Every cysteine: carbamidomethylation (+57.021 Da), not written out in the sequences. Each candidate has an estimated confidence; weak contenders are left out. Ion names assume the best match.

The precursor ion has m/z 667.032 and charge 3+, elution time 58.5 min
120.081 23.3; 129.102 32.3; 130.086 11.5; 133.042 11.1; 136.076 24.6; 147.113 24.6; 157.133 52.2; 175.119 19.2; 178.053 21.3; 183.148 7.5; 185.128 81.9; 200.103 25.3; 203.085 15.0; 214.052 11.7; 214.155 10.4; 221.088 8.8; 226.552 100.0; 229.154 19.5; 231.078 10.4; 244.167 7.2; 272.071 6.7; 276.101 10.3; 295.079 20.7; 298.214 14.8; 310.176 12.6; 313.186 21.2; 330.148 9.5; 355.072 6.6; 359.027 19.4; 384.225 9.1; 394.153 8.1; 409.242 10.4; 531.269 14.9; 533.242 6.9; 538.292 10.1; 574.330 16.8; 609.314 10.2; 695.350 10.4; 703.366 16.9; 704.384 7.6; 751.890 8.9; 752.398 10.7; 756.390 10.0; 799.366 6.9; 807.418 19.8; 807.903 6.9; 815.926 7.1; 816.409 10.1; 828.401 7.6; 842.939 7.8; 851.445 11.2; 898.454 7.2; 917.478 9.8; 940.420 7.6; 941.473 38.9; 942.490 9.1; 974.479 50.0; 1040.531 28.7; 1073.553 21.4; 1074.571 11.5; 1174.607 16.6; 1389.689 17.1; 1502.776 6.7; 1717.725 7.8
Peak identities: 147.113 -> y1 +K, 574.330 -> y5, 703.366 -> y6 +E, 917.478 -> y8 +DV, 974.479 -> y9 +G, 1073.553 -> y10 +V, 1174.607 -> y11 +T, 1389.689 -> y13 +NT, 695.350 -> y13 2+, 1502.776 -> y14 +I, 751.890 -> y14 2+, 815.926 -> y15 2+ +Q, 851.445 -> y16 2+ +A, 185.128 -> b2 +IA, 298.214 -> b3 +L, 129.102 -> y1-H2O, 130.086 -> y1-NH3, 807.418 -> y15-NH3 2+, 842.939 -> y16-NH3 2+, 157.133 -> a2, 313.186 -> int LAQ, 384.225 -> int ALAQ, 752.398 -> y14 2+ 13C
Best hit: IALAQINTTVGDVEGNKQK [firm, 99%]
Modified residues: none
Theoretical neutral mass: 1998.0746 Da
Share of listed intensity explained: 44%
Cleavages seen: 12 of 18
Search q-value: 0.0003
Species: Fervidobacterium changbaicum
Residues the ladder does not order: I1-A2, N7-T8, D12-V13, G15-Q18

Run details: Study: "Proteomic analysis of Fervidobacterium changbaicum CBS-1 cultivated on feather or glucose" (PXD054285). This sample is of Fervidobacterium changbaicum origin. Experimental condition: strain: CBS-1; genome: CP026721. Cleaved with trypsin. Source instrument: Orbitrap Exploris 480.